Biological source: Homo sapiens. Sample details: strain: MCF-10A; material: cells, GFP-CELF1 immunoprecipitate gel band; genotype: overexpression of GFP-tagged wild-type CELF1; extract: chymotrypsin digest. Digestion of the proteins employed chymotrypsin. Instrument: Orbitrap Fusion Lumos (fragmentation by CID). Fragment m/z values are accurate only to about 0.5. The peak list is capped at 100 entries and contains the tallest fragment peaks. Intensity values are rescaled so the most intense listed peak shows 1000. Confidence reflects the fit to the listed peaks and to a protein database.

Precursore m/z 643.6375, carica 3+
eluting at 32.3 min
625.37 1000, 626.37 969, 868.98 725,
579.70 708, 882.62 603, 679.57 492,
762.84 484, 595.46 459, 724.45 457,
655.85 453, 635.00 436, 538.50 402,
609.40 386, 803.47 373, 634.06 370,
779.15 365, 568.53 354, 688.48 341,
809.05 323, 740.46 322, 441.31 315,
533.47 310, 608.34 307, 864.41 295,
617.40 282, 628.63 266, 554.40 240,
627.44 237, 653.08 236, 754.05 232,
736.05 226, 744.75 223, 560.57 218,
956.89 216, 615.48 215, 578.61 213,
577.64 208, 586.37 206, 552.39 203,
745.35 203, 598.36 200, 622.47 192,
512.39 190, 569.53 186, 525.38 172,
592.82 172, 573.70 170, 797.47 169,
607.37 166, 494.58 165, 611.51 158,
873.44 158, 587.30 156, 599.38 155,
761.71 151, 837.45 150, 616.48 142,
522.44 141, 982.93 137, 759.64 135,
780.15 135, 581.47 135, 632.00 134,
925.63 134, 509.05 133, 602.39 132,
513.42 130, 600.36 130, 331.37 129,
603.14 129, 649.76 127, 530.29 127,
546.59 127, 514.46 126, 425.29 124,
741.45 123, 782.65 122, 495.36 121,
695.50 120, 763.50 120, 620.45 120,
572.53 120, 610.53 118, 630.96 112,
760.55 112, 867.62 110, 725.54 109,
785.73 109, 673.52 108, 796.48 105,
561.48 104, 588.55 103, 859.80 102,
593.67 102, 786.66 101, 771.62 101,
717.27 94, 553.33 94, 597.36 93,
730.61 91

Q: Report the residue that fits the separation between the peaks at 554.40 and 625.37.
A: The match is alanine (A): gap 70.97, residue mass 71.04.

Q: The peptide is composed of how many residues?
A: The peptide has 17 residues.

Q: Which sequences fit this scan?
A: GTLDHPDQPDLDAIKM(ox)F [confident]

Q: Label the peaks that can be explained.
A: [(441.31, "y3"), (533.47, "y9^2"), (554.40, "y4"), (595.46, "b11^2"), (597.36, "y10^2"), (625.37, "y5"), (653.08, "b12^2"), (688.48, "b13^2"), (740.46, "y6"), (741.45, "y6 M+1"), (809.05, "b15^2"), (864.41, "b8"), (882.62, "b16^2")]

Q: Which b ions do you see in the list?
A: b8, b11, b12, b13, b15 and b16.